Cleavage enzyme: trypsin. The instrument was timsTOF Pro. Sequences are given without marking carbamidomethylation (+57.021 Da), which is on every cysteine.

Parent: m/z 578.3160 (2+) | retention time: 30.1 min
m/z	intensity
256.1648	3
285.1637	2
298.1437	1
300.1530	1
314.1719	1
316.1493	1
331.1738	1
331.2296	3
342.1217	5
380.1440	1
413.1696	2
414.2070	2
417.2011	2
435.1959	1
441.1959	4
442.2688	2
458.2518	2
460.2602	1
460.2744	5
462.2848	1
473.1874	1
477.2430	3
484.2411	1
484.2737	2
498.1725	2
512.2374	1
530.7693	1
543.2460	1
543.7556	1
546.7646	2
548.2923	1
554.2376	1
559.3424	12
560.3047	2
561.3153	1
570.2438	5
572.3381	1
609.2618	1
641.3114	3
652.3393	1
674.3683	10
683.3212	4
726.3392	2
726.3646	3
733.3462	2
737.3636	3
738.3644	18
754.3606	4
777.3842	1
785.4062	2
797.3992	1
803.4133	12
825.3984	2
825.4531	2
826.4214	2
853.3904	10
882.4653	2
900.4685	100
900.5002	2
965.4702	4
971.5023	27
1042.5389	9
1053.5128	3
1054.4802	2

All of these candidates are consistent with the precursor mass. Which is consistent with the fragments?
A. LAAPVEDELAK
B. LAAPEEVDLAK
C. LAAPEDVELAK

Choose C, LAAPEDVELAK. Matches among the b and y ions: 8 for A, 8 for B and 10 for C.

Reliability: confident
Peak labels:
y3	331.2296
y4	460.2744
y5	559.3424
y6	674.3683
y7	803.4133
y8	900.4685
y9	971.5023
y10	1042.5389
b3	256.1648
b8	825.3984
y4-H2O	442.2688
y7-H2O	785.4062
y8-H2O	882.4653
y9-H2O++	477.2430
a8	797.3992
internal ELA	314.1719
internal PEDV	441.1959
internal EDVE	473.1874
internal PEDVEL	683.3212